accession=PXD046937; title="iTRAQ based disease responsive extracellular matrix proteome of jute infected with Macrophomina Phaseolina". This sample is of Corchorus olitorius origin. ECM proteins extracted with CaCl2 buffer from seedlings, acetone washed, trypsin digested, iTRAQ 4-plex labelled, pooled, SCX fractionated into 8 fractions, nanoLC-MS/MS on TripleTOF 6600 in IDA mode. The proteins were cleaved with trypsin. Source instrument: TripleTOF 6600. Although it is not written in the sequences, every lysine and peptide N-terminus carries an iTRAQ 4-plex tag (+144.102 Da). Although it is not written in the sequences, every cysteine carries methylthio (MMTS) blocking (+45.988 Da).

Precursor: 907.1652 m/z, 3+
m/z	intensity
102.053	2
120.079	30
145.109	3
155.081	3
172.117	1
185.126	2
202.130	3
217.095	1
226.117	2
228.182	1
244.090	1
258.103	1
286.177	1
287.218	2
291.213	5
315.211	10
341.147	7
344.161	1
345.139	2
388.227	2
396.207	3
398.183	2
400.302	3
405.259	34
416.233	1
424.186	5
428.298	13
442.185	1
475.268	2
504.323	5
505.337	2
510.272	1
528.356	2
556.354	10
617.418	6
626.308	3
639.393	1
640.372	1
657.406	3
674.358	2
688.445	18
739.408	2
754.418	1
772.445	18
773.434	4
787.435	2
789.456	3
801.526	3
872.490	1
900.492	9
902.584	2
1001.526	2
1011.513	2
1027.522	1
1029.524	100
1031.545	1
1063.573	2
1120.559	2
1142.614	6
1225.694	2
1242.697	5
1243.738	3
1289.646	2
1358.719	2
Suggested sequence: GLLQTDQELFSTPGADTIALVNK - 99%
Modified residues: only the fixed ones; Monoisotopic mass: 2718.4683 Da; Mass error: +2.0 ppm; Matched intensity: 86%; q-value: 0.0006; Measured neutral mass: 2718.474 Da; Residues the ladder does not order: F10-T12, P13-D16
What each peak is: {"102.053": "immonium E", "120.079": "immonium F", "145.109": "tag ion", "155.081": "int(PG)", "185.126": "int(IA)", "202.130": "b1", "226.117": "int(PGA)", "244.090": "int(DQ)", "286.177": "int(TIA)", "287.218": "a2", "291.213": "y1", "315.211": "b2", "341.147": "int(PGAD)", "345.139": "int(QTD)", "388.227": "y2-NH3", "400.302": "a3", "405.259": "y2", "428.298": "b3", "504.323": "y3", "556.354": "b4", "617.418": "y4", "639.393": "b5-H2O", "640.372": "b5-NH3", "657.406": "b5", "688.445": "y5", "754.418": "b6-H2O", "772.445": "b6", "801.526": "y6", "872.490": "a7", "900.492": "b7", "902.584": "y7", "1011.513": "b8-H2O", "1029.524": "b8", "1142.614": "b9", "1225.694": "y11-NH3", "1242.697": "y11", "1358.719": "b11-H2O"}